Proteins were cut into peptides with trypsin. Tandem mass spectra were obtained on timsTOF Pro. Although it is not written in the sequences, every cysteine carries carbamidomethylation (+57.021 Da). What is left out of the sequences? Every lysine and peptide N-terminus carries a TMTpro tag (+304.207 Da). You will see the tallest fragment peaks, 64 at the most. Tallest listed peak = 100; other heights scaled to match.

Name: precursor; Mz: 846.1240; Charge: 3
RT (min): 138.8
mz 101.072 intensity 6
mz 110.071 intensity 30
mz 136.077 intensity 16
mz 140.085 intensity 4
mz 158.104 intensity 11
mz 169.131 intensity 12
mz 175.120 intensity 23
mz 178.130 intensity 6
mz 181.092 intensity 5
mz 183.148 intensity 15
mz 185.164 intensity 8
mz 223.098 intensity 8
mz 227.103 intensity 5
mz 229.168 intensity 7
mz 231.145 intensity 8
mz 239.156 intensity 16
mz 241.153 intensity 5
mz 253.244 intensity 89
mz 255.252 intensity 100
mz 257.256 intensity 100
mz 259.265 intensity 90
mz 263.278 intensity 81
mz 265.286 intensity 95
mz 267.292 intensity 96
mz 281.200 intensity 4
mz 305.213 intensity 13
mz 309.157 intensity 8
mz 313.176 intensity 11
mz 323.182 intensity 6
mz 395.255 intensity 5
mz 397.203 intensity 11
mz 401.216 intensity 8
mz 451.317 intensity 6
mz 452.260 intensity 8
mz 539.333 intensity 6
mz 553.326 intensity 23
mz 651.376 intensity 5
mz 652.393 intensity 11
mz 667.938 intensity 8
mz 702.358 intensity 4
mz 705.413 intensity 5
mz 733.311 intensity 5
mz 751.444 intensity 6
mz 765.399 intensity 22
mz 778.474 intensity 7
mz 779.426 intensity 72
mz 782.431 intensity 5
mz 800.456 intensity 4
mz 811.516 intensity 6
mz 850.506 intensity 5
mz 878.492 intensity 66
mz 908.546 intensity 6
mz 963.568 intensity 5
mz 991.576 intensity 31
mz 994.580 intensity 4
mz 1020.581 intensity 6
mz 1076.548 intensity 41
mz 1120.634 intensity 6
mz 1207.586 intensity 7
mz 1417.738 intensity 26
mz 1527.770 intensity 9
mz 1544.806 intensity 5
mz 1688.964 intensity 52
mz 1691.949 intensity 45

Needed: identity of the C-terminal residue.
Arginine (R)

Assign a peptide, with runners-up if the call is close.
TFPEVIQPLMPVDNHIPER (prob. 0.99)

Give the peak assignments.
779.426: b4
878.492: b5
1076.548: y9
991.576: b6
110.071: imm(H)
1417.738: y12
553.326: b2
175.120: y1
765.399: y6
305.213: intact tag
1527.770: y13-H2O
401.216: y3
1207.586: y10
101.072: imm(Q)

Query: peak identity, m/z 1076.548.
Ion: y9. m/z: 1076.548. Corresponds to the last 9 residues (PVDNHIPER), charge 1+.

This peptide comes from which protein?
Syndecan (Sdc4, G3HLT3), residues 78 to 96.

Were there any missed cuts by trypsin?
Zero.